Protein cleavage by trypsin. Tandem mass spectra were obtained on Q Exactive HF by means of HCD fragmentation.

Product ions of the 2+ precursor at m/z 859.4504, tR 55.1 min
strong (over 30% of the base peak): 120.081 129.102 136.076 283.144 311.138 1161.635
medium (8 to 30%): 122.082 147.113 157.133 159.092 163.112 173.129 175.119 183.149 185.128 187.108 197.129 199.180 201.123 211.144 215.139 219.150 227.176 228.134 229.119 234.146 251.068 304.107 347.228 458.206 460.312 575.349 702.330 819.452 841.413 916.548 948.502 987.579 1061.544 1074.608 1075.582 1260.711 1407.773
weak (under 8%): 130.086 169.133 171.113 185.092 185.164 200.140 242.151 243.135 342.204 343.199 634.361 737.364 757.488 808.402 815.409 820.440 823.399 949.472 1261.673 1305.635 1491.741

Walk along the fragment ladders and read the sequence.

The precursor, m/z 859.4504 with charge state 2+, has neutral mass 1716.886 Da.

y series from the C-terminal end, starting value H2O + H+ (19.018):
y1 147.113: +128.095 = K
y2 234.146: +87.033 = S
y3 347.228: +113.082 = L/I
y4 460.312: +113.084 = L/I
y5 575.349: +115.037 = D
y? 916.548: +341.199 = a gap, left open
y? 987.579: +71.031 = A
y? 1074.608: +87.029 = S
y? 1161.635: +87.027 = S
y? 1260.711: +99.076 = V
y? 1407.773: +147.062 = F
Taking the last y ion from MH+ leaves 310.12 = a gap, perhaps F + Y

The b ladder begins at 1.007 (a proton) and is read from the N-terminus:
b2 311.138: +310.131 = a gap, perhaps F + Y
b3 458.206: +147.068 = F

These singly charged ions give only part of the sequence: <310.131>FVSSA<341.199>DLLSK. Read L as L or I.

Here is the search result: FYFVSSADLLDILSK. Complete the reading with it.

310.131 Da is FY, whose residues add up to 310.132.
341.199 Da is DLL, whose residues add up to 341.195.
Its calculated mass is 1716.897 Da, and the precursor gives 1716.886.

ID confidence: very likely
Interpreted peaks:
- y1, 147.113
- y2, 234.146
- y3, 347.228
- y4, 460.312
- y5, 575.349
- y8, 916.548
- y9, 987.579
- y10, 1074.608
- y11, 1161.635
- y12, 1260.711
- y13, 1407.773
- b2, 311.138
- b3, 458.206
- y1-H2O, 129.102
- y1-NH3, 130.086
- a2, 283.144
- int(LS-CO), 173.129
- int(VS), 187.108
- int(LL-CO), 199.180
- int(LS), 201.123
- int(LL), 227.176
- int(DL), 229.119
- int(DLL), 342.204
- imm F, 120.081
- imm Y, 136.076